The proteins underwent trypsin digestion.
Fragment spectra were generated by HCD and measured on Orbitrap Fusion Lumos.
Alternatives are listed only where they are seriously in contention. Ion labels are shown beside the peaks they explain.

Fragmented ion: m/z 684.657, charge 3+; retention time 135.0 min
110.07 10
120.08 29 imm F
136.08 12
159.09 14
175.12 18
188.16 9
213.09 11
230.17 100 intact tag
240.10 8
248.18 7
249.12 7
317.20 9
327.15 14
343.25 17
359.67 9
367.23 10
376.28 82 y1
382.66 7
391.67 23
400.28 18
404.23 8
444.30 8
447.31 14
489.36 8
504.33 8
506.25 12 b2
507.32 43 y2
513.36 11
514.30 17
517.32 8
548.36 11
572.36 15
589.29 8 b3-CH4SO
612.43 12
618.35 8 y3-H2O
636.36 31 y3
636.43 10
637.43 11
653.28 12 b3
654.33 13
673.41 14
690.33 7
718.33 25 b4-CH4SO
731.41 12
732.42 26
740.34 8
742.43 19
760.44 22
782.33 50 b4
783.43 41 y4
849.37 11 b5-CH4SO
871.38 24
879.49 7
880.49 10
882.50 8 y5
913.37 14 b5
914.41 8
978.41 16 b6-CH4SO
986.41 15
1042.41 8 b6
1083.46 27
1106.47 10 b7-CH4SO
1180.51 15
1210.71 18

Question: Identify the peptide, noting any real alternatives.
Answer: (+229.16)-M(+15.99)EM(+15.99)EMEQVFEMK(+229.16)
Chance of being right: 0.99
Looks chimeric with: (+229.16)-ITQTSLPPDMYEC(+57.02)LR/3 at m/z 685.01, with y1 175.12, b2 444.30, b3 572.36, b4 673.41, y5 740.34, b5 760.44, y6 871.38, y7 986.41, y8 1083.46, y9 1180.51